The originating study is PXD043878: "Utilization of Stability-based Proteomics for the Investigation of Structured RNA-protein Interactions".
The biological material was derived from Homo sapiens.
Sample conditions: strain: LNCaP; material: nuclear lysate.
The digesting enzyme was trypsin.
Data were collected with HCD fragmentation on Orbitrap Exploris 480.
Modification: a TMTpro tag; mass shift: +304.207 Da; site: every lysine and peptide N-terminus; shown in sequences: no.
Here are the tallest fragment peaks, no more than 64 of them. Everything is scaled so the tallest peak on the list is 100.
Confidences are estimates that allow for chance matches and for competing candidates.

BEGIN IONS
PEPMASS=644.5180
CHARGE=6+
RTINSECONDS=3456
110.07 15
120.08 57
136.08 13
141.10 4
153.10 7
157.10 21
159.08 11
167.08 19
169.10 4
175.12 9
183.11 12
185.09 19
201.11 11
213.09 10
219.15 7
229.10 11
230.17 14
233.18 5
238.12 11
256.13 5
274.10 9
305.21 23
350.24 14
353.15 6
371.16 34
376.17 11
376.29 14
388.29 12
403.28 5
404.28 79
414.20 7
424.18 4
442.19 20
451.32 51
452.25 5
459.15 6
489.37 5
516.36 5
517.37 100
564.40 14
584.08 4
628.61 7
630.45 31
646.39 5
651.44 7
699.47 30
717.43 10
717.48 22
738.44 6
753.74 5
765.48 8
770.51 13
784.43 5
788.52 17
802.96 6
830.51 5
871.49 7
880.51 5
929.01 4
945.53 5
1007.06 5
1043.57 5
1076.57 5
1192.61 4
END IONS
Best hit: VIISAPSADAPMFVM[+15.9949]GVNHEKYDNSLK
Confidence in the match: uncertain
Other candidates: VIISAPSADAPM[+15.9949]FVMGVNHEKYDNSLK, uncertain
The site of the modification is ambiguous.
From protein: Glyceraldehyde-3-phosphate dehydrogenase (GAPDH, P04406) | Species: Homo sapiens | Measured neutral mass: 3861.064 Da
Explained peaks for the leading candidate: immonium H 110.07, immonium F 120.08, immonium Y 136.08, int. AP-CO 141.10, int. GV 157.10, int. SA 159.08, int. PS-H2O 167.08, int. AP 169.10, int. PS 185.09, int. PM-CO 201.11, int. PM 229.10, int. SAP-H2O 238.12, int. SAP 256.13, int. SAD 274.10, intact tag 305.21, int. PSAD 371.16, int. PMF 376.17, a1 376.29, b1 404.28, int. PSADA 442.19, y1 451.32, a2 489.37, b2 517.37, y2 564.40, b3 630.45, y3 651.44, b4-H2O 699.47, b4 717.48, y7²⁺ 738.44, y4 765.48, b5-H2O 770.51, b5 788.52, y8²⁺ 802.96, y9²⁺ 871.49, y5 880.51, y6 1043.57